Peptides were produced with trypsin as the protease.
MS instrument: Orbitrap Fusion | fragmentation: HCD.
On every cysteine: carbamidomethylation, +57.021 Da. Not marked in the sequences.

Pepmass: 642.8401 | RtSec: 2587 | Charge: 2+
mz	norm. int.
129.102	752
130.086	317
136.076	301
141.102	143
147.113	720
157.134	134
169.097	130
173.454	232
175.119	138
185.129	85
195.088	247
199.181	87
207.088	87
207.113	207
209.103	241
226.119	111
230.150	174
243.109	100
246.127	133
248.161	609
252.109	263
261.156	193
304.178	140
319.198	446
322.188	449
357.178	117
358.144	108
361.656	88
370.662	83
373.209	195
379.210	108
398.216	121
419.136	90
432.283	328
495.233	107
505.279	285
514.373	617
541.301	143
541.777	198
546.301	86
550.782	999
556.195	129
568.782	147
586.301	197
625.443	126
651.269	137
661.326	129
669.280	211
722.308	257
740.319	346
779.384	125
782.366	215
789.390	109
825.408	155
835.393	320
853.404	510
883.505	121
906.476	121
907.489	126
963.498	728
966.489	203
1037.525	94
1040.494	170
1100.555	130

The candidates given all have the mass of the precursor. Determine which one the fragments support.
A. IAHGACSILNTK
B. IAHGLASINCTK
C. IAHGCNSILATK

IAHGCNSILATK, option C.

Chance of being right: 0.99
Explained peaks:
ion	m/z
y1-H2O	129.102
y1-NH3	130.086
y1	147.113
a2	157.134
b2	185.129
int HG	195.088
int AH	209.103
y2-H2O	230.150
y2	248.161
b3-H2O	304.178
y3	319.198
b3	322.188
b7-H2O^2+	361.656
b7^2+	370.662
b4	379.210
int GCNS	419.136
y4	432.283
y10-H2O^2+	541.777
y10^2+	550.782
y11^2+	586.301
b7-H2O	722.308
b7	740.319
a8	825.408
b8-H2O	835.393
b8	853.404
y8	906.476
y9	963.498
b9	966.489
b10	1037.525
y10	1100.555